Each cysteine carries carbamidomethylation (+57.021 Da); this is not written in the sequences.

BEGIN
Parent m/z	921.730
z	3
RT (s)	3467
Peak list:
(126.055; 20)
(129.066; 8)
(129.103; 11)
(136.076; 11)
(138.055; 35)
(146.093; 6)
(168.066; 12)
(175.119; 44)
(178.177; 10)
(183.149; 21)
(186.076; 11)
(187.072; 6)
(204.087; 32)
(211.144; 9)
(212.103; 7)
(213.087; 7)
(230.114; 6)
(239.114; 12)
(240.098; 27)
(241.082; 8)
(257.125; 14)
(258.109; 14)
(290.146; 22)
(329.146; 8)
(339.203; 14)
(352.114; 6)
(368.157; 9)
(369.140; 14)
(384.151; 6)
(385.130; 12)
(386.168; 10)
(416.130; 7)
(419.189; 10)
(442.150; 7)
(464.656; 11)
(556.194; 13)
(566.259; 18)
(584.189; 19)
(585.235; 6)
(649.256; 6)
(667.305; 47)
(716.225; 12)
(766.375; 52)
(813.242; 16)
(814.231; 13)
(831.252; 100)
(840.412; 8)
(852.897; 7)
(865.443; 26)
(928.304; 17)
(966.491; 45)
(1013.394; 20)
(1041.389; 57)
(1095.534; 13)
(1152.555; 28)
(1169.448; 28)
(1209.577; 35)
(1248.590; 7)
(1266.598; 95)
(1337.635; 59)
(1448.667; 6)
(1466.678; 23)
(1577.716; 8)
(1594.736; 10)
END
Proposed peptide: SCHGNCDPIQQEAGGGETVVTFEDR
Match probability: 99%
Modified residues: only the fixed ones; Chemical formula: C111H171N35O44S2; Theoretical neutral mass: 2762.1661 Da; Explained intensity: 82%; Stretches of unproven order: S1-H3
Peak assignments:
ion	m/z
y1	175.119
y2	290.146
y3	419.189
y4	566.259
y5	667.305
y6	766.375
y7	865.443
y8	966.491
y9	1095.534
y10	1152.555
y11	1209.577
y12	1266.598
y13	1337.635
y14	1466.678
y15	1594.736
b3	385.130
b4	442.150
b5	556.194
b6	716.225
b7	831.252
b7++	416.130
b8	928.304
b8++	464.656
b9	1041.389
b10	1169.448
b11++	649.256
y12-H2O	1248.590
y14-H2O	1448.667
y15-NH3	1577.716
y16-H2O++	852.897
b7-H2O	813.242
b7-NH3	814.231
a9	1013.394
internal AG	129.066
internal PI-CO	183.149
internal GE	187.072
internal PI	211.144
internal DP	213.087
internal QE-CO	230.114
internal QE-H2O	240.098
internal QQ	257.125
internal QE	258.109
internal QEA	329.146
internal PIQ	339.203
internal QQE-H2O	368.157
internal QQE	386.168

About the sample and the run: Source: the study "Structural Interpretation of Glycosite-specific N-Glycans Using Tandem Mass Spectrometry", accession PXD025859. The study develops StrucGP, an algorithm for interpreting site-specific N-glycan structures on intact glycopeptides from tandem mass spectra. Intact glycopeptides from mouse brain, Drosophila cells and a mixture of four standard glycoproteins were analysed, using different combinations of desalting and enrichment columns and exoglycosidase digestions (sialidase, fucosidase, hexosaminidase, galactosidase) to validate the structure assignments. Experimental condition: organism: Mus musculus; material: brain; treatment: untreated; extract: MAX glycopeptide enrichment. Enzyme: trypsin. Instrument: Orbitrap Fusion Lumos, HCD.